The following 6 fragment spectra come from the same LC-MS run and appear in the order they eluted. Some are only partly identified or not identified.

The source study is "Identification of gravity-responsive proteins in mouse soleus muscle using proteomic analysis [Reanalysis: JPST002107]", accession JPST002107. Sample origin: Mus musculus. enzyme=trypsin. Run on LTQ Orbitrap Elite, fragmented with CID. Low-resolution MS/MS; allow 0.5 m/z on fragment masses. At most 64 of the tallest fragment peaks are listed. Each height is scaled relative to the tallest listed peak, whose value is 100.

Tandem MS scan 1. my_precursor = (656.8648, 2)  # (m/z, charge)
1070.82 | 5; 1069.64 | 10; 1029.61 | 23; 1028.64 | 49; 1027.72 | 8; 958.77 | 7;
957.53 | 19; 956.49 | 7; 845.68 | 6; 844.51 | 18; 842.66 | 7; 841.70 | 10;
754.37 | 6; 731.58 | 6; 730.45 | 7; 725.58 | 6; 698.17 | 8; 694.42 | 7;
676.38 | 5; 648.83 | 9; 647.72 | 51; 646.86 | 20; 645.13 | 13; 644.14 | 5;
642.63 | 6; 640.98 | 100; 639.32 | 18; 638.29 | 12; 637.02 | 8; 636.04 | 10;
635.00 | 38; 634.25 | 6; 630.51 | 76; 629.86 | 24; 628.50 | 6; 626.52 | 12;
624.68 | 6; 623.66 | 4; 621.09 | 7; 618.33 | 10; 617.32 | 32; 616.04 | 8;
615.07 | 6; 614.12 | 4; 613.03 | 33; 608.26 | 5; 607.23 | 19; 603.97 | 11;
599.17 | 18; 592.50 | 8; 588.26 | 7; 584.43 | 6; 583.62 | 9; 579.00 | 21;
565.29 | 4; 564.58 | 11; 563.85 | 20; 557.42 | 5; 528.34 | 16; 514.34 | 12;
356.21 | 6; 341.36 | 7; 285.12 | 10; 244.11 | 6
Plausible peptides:
- VK(cam)AINAAGASEPK | 55%
- (cam)-VKAINAAGASEPK | 15%
Identified fragments under the best match: 244.11 [y_2], 285.12 [b_2], 514.34 [y_5-17], 565.29 [b_5-18], 583.62 [b_5], 588.26 [y_6], 647.72 [parent-18^2+], 725.58 [b_7], 730.45 [y_8], 844.51 [y_9], 845.68 [y_9 iso1], 957.53 [y_10], 1028.64 [y_11], 1029.61 [y_11 iso1], 1069.64 [b_11], 1070.82 [b_11 iso1]

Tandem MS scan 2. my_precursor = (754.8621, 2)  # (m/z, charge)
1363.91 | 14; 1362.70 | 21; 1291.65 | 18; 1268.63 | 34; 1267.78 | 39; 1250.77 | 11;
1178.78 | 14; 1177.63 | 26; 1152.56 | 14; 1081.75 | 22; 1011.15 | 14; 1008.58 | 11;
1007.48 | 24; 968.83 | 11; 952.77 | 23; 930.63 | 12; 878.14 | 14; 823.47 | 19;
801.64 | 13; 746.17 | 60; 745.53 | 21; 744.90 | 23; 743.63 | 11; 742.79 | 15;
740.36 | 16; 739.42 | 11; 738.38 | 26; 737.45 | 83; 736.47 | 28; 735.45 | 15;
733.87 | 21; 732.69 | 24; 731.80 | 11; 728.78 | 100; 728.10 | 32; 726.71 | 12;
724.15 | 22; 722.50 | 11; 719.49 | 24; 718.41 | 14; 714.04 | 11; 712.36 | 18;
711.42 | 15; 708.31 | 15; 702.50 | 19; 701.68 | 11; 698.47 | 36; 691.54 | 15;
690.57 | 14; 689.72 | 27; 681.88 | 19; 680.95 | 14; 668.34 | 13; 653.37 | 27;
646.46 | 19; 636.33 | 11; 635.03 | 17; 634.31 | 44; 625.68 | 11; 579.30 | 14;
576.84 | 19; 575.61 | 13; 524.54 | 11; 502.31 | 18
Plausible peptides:
- LQDAEEAVEAVNAK with a sodium ion in place of a proton (+21.982 Da) (unlocalised) | 90%
Identified fragments: 502.31 [y_5], 576.84 [y_11^2+], 579.30 [b_5], 634.31 [y_12^2+], 698.47 [y_13^2+], 708.31 [b_6], 746.17 [parent-18^2+], 801.64 [y_8], 930.63 [y_9], 1007.48 [b_9], 1008.58 [b_9 iso1], 1152.56 [y_11], 1177.63 [b_11], 1178.78 [b_11 iso1], 1267.78 [y_12], 1268.63 [y_12 iso1], 1291.65 [b_12], 1362.70 [b_13]

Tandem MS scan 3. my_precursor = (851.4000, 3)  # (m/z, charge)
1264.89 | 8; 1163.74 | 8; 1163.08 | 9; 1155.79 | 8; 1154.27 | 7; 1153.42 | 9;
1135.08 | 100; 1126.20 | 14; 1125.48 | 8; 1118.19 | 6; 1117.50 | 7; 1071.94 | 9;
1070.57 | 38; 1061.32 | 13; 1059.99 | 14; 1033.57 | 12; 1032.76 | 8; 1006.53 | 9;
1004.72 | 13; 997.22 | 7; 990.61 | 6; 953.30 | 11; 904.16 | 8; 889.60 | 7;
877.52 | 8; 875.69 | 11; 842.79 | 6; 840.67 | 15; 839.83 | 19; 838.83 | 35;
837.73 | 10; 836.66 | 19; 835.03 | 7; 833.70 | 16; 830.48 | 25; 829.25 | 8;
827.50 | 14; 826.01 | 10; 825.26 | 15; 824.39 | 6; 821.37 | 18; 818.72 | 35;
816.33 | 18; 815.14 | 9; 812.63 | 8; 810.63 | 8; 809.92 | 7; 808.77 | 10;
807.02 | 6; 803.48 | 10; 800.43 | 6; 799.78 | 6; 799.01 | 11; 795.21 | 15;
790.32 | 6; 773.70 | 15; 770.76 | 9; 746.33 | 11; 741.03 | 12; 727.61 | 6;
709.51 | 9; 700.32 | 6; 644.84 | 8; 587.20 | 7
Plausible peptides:
- (cam)-VKEMTERLEDEEEMNAELTAK | 15%
- VKEM(cam)TERLEDEEEMNAELTAK | 15%
- VKE(cam)MTERLEDEEEMNAELTAK | 10%
- VKEMTERLE(cam)DEEEMNAELTAK | 10%
Identified fragments under the best match: 644.84 [b_10^2+], 700.32 [b_11-18^2+], 709.51 [b_11^2+], 746.33 [y_7], 838.83 [b_13^2+], 877.52 [y_8], 889.60 [y_15^2+], 904.16 [b_14^2+], 1004.72 [y_17^2+], 1006.53 [y_9]

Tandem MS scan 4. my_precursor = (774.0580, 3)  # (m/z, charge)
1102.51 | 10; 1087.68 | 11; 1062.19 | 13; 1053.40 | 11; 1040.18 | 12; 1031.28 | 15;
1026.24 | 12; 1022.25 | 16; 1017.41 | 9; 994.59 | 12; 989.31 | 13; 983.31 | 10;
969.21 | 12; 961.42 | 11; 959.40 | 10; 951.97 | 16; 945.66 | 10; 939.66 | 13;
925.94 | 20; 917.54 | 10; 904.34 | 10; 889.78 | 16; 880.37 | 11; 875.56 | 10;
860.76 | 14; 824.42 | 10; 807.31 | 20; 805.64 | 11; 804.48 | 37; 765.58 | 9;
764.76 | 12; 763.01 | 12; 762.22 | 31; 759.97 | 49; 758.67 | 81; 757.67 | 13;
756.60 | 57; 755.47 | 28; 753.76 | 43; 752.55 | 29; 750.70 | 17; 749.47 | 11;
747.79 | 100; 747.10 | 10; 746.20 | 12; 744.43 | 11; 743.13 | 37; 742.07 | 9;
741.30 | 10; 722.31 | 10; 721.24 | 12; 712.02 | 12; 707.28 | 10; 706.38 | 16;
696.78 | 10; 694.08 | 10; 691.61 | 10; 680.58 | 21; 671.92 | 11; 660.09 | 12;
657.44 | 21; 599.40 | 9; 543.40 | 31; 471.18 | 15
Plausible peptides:
- VVANSPANADYQER(cit)FNPSVLK | 85%
Molecular formula: C102H158N28O34; Cleavages seen: 12 of 20; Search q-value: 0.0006
Identified fragments: 471.18 [b_5], 543.40 [y_5], 657.44 [y_6], 680.58 [b_13^2+], 691.61 [y_11^2+], 758.67 [b_14^2+], 804.48 [y_7], 805.64 [y_7 iso1], 824.42 [b_9], 889.78 [b_16^2+], 961.42 [y_8], 969.21 [y_17^2+], 1026.24 [y_18^2+], 1031.28 [b_19^2+], 1087.68 [b_20^2+], 1102.51 [b_11]

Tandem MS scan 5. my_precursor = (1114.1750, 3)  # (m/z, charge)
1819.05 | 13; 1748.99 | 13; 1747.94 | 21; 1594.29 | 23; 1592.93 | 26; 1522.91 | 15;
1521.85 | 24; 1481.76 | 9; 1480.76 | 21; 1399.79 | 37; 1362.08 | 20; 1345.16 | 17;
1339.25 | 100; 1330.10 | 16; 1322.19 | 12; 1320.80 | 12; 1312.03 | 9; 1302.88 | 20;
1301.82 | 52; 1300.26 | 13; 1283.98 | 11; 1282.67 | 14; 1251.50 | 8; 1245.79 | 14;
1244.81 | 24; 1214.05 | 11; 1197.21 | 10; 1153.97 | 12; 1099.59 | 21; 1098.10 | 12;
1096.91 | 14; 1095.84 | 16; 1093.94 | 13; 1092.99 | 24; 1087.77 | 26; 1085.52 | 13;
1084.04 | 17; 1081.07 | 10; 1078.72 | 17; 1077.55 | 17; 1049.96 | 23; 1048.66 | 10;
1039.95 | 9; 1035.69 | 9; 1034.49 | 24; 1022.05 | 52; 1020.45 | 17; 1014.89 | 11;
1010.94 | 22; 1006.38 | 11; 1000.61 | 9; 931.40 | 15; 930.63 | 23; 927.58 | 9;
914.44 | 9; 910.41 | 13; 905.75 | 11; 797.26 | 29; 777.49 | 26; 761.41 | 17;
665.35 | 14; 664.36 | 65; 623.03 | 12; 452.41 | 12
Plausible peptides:
- DIC(cam)SKYFYDQ(deam)C(cam)PAVAGYGPIEQLPDYNR | 60%
- DIC(cam)SKYFYDQC(cam)PAVAGYGPIEQLPDYNR at M+1 | 10%
Identified fragments under the best match: 452.41 [y_3], 623.03 [y_10^2+], 664.36 [y_5], 665.35 [y_5 iso1], 777.49 [y_6], 797.26 [y_14^2+], 905.75 [y_7], 910.41 [b_15^2+], 914.44 [b_7], 1010.94 [y_18^2+], 1020.45 [b_17^2+], 1034.49 [y_8], 1077.55 [b_8], 1153.97 [b_20^2+], 1214.05 [y_21^2+], 1244.81 [y_10], 1245.79 [y_10 iso1], 1282.67 [b_22^2+], 1301.82 [y_11], 1302.88 [y_11 iso1], 1339.25 [b_23^2+], 1521.85 [y_13], 1522.91 [y_13 iso1], 1592.93 [y_14]

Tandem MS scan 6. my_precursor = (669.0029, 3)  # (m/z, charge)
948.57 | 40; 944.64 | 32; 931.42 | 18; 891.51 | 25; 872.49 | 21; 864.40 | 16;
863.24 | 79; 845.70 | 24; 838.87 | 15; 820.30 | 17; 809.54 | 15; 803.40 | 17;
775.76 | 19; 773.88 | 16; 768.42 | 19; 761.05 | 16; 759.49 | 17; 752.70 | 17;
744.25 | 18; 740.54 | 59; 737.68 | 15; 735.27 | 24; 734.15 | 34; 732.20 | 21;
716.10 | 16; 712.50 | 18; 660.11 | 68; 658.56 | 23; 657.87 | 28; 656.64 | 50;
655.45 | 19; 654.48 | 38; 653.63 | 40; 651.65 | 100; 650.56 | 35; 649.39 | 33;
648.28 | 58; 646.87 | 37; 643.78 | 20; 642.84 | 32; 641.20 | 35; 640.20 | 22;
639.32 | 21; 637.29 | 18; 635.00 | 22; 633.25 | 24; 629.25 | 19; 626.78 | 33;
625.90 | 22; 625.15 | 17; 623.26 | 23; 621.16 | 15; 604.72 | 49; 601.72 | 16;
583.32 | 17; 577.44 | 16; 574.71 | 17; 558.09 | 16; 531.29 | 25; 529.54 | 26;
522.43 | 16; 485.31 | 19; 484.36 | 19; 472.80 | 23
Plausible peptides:
- TN(deam)ATITELVIGNEYYFR | 90%
Molecular formula: C91H137N21O30; Cleavages seen: 5 of 16; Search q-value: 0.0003
Identified fragments: 484.36 [b_5-18], 529.54 [b_10^2+], 531.29 [y_8^2+], 558.09 [b_11^2+], 752.70 [y_12^2+], 759.49 [y_5-18], 761.05 [b_14^2+], 891.51 [y_6], 944.64 [b_9], 948.57 [y_7]